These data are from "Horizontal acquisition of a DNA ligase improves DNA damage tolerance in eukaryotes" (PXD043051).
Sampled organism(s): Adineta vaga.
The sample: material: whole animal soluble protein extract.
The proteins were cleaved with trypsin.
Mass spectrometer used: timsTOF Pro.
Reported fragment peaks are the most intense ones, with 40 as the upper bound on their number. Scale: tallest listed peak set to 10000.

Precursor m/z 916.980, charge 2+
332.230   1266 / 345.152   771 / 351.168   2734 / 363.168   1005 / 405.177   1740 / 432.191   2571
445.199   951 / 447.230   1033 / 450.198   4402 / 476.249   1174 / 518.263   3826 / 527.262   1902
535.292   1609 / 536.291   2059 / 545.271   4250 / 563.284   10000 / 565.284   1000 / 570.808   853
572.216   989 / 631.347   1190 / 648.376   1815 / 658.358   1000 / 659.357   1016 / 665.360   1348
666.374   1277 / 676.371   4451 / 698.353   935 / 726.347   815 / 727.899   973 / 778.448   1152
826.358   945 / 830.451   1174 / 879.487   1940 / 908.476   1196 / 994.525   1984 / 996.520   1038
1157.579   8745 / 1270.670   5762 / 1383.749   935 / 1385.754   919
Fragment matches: y2 at 332.230; y5 at 665.360; y6 at 778.448; y7 at 879.487; y8 at 994.525; y9 at 1157.579; y10 at 1270.670; y11 at 1383.749; y12 2+ at 727.899; b5 at 450.198; b6 at 563.284; b7 at 676.371; b5-H2O at 432.191; b6-H2O at 545.271; b7-H2O at 658.358; a6 at 535.292; a7 at 648.376; precursor-NH3 2+ at 908.476; internal SGFA at 363.168
Proposed peptide: SSGFALIYDTLDFAK(cam)K 70%; alternatively SSGFALIYDTLDFAKK(cam) 5%